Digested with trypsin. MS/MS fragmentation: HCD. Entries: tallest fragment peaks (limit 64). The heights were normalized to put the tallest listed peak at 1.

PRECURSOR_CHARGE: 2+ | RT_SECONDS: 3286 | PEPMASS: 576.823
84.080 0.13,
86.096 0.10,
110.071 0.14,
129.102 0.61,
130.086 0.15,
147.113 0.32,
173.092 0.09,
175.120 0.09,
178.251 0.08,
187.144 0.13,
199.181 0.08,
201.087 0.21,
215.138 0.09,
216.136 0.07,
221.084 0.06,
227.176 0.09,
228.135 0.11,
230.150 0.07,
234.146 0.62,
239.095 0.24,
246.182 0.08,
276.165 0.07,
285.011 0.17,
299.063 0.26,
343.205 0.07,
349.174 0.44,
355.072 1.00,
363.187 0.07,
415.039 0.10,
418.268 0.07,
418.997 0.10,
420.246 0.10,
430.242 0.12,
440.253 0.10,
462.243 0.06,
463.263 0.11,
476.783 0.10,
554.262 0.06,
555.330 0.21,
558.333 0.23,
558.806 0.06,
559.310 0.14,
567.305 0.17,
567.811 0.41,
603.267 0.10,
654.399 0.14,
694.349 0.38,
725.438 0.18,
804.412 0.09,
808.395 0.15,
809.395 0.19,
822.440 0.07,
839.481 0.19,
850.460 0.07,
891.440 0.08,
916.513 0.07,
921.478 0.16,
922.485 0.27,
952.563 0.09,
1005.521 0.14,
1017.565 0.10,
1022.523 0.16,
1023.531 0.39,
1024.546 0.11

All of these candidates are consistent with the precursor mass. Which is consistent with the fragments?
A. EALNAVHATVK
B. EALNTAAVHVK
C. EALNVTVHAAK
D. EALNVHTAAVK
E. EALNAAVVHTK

Which one? A, EALNAVHATVK. Matched b and y ions: 11 for A, 8 for B, 7 for C, 8 for D and 8 for E.

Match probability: 99%
Peaks accounted for: 84.08 [immonium K-NH3] | 86.10 [immonium L/I] | 110.07 [immonium H] | 129.10 [y1-H2O] | 130.09 [y1-NH3] | 147.11 [y1] | 173.09 [a2] | 201.09 [b2] | 246.18 [y2] | 418.27 [y4] | 420.25 [y8^2+] | 476.78 [y9^2+] | 555.33 [y5] | 567.81 [precursor-H2O^2+] | 654.40 [y6] | 725.44 [y7] | 822.44 [y8-NH3] | 839.48 [y8] | 952.56 [y9]